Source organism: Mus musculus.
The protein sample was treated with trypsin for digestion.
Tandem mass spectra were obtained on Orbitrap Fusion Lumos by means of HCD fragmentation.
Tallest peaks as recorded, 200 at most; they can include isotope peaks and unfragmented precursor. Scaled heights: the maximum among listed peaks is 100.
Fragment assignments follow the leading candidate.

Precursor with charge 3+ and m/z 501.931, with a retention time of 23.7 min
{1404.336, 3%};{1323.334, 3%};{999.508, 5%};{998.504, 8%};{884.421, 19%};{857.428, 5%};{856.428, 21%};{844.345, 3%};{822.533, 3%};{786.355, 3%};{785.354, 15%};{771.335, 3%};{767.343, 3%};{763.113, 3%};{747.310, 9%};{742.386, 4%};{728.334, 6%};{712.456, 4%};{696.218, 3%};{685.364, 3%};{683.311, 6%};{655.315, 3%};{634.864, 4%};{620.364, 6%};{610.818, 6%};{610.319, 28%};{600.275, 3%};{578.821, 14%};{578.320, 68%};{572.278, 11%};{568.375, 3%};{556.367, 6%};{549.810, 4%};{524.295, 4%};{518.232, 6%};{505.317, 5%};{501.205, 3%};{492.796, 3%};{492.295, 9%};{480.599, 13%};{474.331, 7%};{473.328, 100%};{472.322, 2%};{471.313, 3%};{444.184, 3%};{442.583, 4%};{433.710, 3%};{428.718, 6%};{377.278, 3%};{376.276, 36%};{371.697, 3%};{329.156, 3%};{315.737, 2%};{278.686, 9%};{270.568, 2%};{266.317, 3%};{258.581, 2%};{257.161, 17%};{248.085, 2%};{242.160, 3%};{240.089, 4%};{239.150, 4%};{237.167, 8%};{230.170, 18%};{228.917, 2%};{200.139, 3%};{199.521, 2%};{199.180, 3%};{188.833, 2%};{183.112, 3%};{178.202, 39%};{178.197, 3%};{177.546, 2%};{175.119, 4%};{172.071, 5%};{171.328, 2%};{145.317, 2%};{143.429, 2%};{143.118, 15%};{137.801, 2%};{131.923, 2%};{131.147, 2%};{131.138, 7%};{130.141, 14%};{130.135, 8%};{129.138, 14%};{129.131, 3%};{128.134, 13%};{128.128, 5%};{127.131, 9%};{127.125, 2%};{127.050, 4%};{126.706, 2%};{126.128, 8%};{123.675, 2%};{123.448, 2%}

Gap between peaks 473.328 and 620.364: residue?
A gap of 147.036 fits methionine (M) with oxidation, residue mass 147.035.

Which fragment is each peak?
y1 +K(+229.16) (376.276), y2 +P (473.328), y2²⁺ (237.167), y3 +M(+15.99) (620.364), y7²⁺ (524.295), y9²⁺ +GD (610.319), b3 +GGG (172.071), b8 (728.334), b9 +G (785.354), b10 +V (884.421), y3-CH4SO (556.367), y5-CH4SO (712.456), y7-CH4SO²⁺ (492.295), y9-CH4SO²⁺ (578.320), b9-H2O (767.343), b10-H2O²⁺ (433.710), a10 (856.428), precursor-CH4SO³⁺ (480.599), int. GDR (329.156), int. GDRD (444.184), intact tag (230.170), reporter (126.128), reporter (127.125), reporter (127.131), reporter (128.128), reporter (128.134), reporter (129.131), reporter (129.138), reporter (130.135), reporter (130.141), reporter (131.138), reporter (131.147), y1+i (377.278), y2+i (474.331), y7-CH4SO²⁺+i (492.796), y9-CH4SO²⁺+i (578.821), y9²⁺+i (610.818), b9+i (786.355), a10+i (857.428)

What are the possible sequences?
1. GGGIGDRDGVM(+15.99)PK(+229.16)	99%

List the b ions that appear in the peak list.
b3, b8, b9 and b10.

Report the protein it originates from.
5-aminolevulinate synthase, non-specific, mitochondrial (Alas1, Q8VC19), residues 425 to 437.

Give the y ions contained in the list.
y1, y2, y3, y7 and y9.